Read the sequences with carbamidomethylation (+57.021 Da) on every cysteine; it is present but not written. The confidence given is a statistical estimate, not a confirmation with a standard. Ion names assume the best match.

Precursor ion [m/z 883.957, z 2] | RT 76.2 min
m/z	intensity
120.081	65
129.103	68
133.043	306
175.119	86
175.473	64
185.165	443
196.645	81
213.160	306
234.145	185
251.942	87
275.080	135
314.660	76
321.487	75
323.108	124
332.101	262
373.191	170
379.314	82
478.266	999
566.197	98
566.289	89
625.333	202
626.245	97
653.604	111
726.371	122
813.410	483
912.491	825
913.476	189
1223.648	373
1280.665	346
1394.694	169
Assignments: 234.145 (y(2) +SK), 478.266 (y(4) +PF), 625.333 (y(5) +F), 726.371 (y(6) +T), 813.410 (y(7) +S), 912.491 (y(8) +V), 1223.648 (y(11) +PTI), 1280.665 (y(12) +G), 213.160 (b(2) +LV), 373.191 (b(3) +C), 129.103 (y(1)-18), 185.165 (a(2)), 275.080 (int CN), 332.101 (int CNG), 120.081 (immonium F), 133.043 (immonium C(cam))
Best candidate: LVCNGPTIVSTFPFSK, probability 0.99
Modifications: only the fixed ones | Molecular formula: C81H127N19O23S | Monoisotopic mass: 1765.9073 Da | Bonds covered: 10 of 15 | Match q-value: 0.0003 | Precursor neutral mass: 1765.899 Da

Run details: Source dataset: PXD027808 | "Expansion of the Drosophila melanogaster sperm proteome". The sample under study is from Drosophila melanogaster. Sample conditions: strain: w1118; material: sperm from seminal vesicles; time: 7 days old; medium: cornmeal medium. For digestion, trypsin was used. What were the spectra measured on? Q Exactive.